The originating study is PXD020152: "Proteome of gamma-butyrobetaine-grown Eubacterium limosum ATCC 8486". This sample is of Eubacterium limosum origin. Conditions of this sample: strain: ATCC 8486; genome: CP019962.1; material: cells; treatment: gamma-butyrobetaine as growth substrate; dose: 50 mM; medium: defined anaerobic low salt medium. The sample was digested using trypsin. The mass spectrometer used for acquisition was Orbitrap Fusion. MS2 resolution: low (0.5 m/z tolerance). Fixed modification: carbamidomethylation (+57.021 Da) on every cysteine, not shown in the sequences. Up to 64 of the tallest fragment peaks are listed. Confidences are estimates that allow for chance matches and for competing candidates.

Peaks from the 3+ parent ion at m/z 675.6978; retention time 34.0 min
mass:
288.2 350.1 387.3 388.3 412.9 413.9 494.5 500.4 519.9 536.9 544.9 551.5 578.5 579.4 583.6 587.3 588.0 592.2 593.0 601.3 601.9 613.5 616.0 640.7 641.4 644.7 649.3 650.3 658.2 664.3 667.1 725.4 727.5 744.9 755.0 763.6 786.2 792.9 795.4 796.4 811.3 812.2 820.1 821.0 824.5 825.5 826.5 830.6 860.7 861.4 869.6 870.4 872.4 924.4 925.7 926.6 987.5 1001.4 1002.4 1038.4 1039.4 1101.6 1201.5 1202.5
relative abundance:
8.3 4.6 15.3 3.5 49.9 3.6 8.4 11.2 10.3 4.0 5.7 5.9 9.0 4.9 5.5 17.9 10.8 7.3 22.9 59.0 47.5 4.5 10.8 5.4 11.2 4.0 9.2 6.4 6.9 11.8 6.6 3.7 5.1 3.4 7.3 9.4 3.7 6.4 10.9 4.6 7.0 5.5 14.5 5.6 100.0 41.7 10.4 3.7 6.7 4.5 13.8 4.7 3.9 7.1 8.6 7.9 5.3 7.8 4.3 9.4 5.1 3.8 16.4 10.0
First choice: GSTHADLIENYPNLLVLR (prob. 0.99)
Modifications: none | Chemical formula: C90H145N25O28 | Theoretical neutral mass: 2024.0691 Da | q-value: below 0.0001 | Protein: Histidinol-phosphate aminotransferase (hisC, A0ABT5USQ0) | Residues: 191-208 | Neutral mass: 2024.072 Da
Assigned peaks: 288.2: y2 | 387.3: y3 | 388.3: y3 13C | 412.9: y7^2 | 494.5: y8^2 | 500.4: y4 | 519.9: b10^2 | 551.5: y9^2 | 601.3: b11^2 | 613.5: y5 | 616.0: y10^2 | 664.3: b7-H2O | 727.5: y6 | 763.6: b14^2 | 795.4: b8 | 796.4: b8 13C | 820.1: b15^2 | 824.5: y7 | 825.5: y7 13C | 869.6: b16^2 | 924.4: b9 | 987.5: y8 | 1038.4: b10 | 1039.4: b10 13C | 1101.6: y9 | 1201.5: b11 | 1202.5: b11 13C